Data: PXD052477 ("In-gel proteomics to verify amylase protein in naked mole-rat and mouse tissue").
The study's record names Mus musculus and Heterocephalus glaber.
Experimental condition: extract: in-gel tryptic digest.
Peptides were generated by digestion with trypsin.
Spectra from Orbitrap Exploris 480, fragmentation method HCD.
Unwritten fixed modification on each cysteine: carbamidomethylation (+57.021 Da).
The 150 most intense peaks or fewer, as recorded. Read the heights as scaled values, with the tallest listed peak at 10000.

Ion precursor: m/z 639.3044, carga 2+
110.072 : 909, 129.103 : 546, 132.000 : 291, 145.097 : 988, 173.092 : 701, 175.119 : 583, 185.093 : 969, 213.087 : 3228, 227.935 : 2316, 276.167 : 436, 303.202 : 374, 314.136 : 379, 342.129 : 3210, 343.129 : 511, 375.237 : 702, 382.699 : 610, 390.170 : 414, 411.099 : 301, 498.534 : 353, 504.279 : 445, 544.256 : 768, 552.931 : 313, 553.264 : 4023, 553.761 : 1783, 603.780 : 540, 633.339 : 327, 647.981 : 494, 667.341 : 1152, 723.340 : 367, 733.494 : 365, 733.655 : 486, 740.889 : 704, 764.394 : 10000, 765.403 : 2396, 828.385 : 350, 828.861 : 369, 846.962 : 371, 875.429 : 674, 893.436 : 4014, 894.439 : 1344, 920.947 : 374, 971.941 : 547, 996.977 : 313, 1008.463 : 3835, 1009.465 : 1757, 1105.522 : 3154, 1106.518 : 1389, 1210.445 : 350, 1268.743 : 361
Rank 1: ATPDEPYEVTR
Reliability: firm
PTMs: none
Elemental formula: C55H84N14O21
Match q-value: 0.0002
Protein: N-acyl-aromatic-L-amino acid amidohydrolase (Acy3, G5BTW1)
Protein positions: 82-92
Organism: Heterocephalus glaber
Order not shown by the fragments: none
Interpreted peaks:
175.119 → y(1) +R
276.167 → y(2) +T
375.237 → y(3) +V
504.279 → y(4) +E
667.341 → y(5) +Y
764.394 → y(6) +P
382.699 → y(6)^2+
893.436 → y(7) +E
1008.463 → y(8) +D
1105.522 → y(9) +P
553.264 → y(9)^2+
603.780 → y(10)^2+ +T
173.092 → b(2) +AT
875.429 → y(7)-18
544.256 → y(9)-18^2+
145.097 → a(2)
185.093 → int PD-28
213.087 → int PD
314.136 → int TPD
342.129 → int PDE
390.170 → int EPY
343.129 → int PDE iso1
553.761 → y(9)^2+ iso1
765.403 → y(6) iso1
894.439 → y(7) iso1
1009.465 → y(8) iso1
1106.518 → y(9) iso1